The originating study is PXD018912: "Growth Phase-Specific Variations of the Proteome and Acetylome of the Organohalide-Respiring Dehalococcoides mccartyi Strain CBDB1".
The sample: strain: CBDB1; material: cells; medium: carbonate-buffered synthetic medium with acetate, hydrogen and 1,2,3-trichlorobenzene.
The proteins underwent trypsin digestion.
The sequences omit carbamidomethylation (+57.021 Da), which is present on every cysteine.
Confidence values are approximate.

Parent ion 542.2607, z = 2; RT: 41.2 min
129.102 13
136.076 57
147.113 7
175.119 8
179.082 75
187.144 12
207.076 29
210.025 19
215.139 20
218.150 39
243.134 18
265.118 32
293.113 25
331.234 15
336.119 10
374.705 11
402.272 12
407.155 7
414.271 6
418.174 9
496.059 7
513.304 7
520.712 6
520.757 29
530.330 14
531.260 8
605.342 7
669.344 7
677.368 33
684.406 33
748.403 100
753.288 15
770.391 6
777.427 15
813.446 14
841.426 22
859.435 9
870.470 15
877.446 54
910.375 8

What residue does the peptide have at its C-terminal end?
K (lysine).

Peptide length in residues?
Number of residues: 9.

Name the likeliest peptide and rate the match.
* (carb)-YEAM(ox)QAIAK (confidence 0.85)

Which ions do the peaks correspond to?
y7+ (748.403), a1+ (179.082), imm. Y (136.076), y8+ (877.446), y2+ (218.150), y6+ (677.368), y7-CH4SO+ (684.406), b1+ (207.076), b6+ (753.288), y3+ (331.234), y8-CH4SO+ (813.446), y5+ (530.330), y1-H2O+ (129.102), y4+ (402.272), y7++ (374.705), b2+ (336.119), y8-H2O+ (859.435), AM(ox)QA internal (418.174), y1+ (147.113), b3+ (407.155), y5-NH3+ (513.304)

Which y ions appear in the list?
y1, y2, y3, y4, y5, y6, y7 and y8.

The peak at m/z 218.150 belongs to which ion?
Ion y2+ is the peak at m/z 218.150: the last 2 residues (AK), charge 1+.

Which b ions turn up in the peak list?
b1, b2, b3 and b6.